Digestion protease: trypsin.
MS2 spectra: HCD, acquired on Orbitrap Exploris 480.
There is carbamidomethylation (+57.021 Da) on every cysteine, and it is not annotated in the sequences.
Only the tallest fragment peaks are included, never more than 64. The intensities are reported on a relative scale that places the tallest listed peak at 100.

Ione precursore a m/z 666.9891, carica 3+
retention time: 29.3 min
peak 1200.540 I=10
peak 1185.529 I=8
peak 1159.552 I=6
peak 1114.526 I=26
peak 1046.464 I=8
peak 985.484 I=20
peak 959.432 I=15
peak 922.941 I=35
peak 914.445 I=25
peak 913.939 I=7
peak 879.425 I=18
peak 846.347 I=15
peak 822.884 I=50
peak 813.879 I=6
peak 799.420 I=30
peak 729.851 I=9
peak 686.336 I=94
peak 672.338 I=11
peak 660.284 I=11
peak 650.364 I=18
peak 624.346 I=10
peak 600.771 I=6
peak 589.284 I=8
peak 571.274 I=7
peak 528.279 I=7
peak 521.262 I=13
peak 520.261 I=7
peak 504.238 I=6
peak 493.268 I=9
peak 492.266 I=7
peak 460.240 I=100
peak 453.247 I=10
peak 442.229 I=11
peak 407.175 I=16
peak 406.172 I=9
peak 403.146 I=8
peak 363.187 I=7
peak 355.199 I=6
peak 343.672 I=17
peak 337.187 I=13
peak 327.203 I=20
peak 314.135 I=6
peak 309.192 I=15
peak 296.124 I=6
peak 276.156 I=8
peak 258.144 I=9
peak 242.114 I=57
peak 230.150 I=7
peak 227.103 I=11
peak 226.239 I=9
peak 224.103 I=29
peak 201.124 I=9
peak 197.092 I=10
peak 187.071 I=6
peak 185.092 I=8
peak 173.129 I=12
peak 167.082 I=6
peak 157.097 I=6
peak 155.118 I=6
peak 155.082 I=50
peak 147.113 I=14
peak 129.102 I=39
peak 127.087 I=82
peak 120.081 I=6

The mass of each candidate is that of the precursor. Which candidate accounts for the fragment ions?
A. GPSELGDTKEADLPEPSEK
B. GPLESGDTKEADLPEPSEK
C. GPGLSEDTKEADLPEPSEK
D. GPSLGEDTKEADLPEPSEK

Choice D, GPSLGEDTKEADLPEPSEK. Compare the matched b and y ions: 19 for A, 17 for B, 17 for C and 21 for D.

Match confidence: high
Ion assignments: 127.087 is a2, 129.102 is y1-H2O, 147.113 is y1, 155.082 is b2, 157.097 is PS-CO internal, 167.082 is PS-H2O internal, 173.129 is SL-CO internal, 185.092 is PS internal, 187.071 is GE internal, 201.124 is SL internal, 224.103 is b3-H2O, 227.103 is PE internal, 230.150 is TK internal, 242.114 is b3, 258.144 is y2-H2O, 276.156 is y2, 296.124 is EPS-H2O internal, 314.135 is EPS internal, 327.203 is a4, 337.187 is b4-H2O, 343.672 is y6^2+, 355.199 is b4, 363.187 is y3, 403.146 is GEDT internal, 442.229 is y4-H2O, 460.240 is y4, 571.274 is y5-H2O, 589.284 is y5, 600.771 is b12^2+, 672.338 is y12^2+, 686.336 is y6, 729.851 is y13^2+, 799.420 is y7, 813.879 is y15-H2O^2+, 822.884 is y15^2+, 879.425 is y16^2+, 913.939 is y17-H2O^2+, 914.445 is y8, 922.941 is y17^2+, 985.484 is y9, 1114.526 is y10, 1200.540 is b12